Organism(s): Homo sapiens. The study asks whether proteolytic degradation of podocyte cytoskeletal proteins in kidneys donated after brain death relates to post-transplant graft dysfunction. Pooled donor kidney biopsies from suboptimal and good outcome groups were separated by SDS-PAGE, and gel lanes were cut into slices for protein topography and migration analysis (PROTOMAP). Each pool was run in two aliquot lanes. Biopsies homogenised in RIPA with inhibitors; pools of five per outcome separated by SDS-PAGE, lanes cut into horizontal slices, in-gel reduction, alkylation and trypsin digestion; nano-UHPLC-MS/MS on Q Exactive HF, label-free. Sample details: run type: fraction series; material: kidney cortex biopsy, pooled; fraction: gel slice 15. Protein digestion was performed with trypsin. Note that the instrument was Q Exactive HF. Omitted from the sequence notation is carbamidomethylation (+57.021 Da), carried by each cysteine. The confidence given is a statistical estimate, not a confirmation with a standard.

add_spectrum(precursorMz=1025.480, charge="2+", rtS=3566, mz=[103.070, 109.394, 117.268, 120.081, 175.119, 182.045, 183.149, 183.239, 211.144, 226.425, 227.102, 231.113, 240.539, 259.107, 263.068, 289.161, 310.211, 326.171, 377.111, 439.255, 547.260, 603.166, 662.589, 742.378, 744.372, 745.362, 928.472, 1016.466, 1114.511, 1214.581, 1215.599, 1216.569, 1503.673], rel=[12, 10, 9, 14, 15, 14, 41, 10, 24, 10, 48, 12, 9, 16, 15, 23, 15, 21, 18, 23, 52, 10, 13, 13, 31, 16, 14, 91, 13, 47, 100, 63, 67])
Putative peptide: QFRDPEYGEWFGYLSR 90%
Mods: none
Calculated mass: 2048.9381 Da
Explained intensity: 33%
Bond coverage: 5 of 15
Source protein: N-acylglucosamine 2-epimerase (RENBP, P51606)
Position in protein: 359-374
Measured neutral mass: 2048.945 Da
What each peak is: 175.12 [y1+] | 742.38 [y6+] | 928.47 [y7+] | 1114.51 [y9+] | 1503.67 [y12+] | 547.26 [b4+] | 259.11 [b2-NH3+] | 1016.47 [prec-H2O++] | 120.08 [imm(F)]